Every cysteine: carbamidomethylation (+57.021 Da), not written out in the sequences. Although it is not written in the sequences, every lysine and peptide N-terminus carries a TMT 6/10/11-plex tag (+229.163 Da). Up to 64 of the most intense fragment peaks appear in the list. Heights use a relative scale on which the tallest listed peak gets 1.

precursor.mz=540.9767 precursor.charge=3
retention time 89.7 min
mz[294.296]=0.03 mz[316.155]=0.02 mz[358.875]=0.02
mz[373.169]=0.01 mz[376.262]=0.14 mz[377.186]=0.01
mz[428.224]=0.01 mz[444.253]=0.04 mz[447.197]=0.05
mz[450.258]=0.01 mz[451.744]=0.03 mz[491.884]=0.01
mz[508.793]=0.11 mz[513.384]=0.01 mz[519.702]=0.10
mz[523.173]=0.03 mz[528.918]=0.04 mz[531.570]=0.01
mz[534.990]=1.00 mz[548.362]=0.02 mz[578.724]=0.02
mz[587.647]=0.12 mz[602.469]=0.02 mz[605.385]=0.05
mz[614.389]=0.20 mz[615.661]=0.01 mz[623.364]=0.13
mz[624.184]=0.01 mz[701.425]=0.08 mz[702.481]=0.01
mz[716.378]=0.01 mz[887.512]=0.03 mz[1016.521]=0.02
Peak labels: 451.744 = y6-H2O++; 534.990 = precursor-H2O+++; 548.362 = y3; 605.385 = y4; 701.425 = b4; 887.512 = b5; 1016.521 = b6
Assignment: CVLVWEGTAK - 99%
Modified residues: only the fixed ones | Theoretical neutral mass: 1619.9111 Da | Precursor mass error: -1.7 ppm | Intensity explained: 51% | Backbone bonds with an ion: 4 of 9 | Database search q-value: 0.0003 | Protein match: U4/U6 small nuclear ribonucleoprotein Prp3 (PRPF3, O43395) | Position in protein: 630-639 | Taxon: Homo sapiens | Observed mass: 1619.908 Da | Order not shown by the fragments: C1-V4, T8-K10

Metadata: In terms of species, the sample is from Homo sapiens. Conditions of this sample: fraction: 18. The digestion used trypsin. The instrument was Orbitrap Fusion Lumos, and the fragmentation method was CID.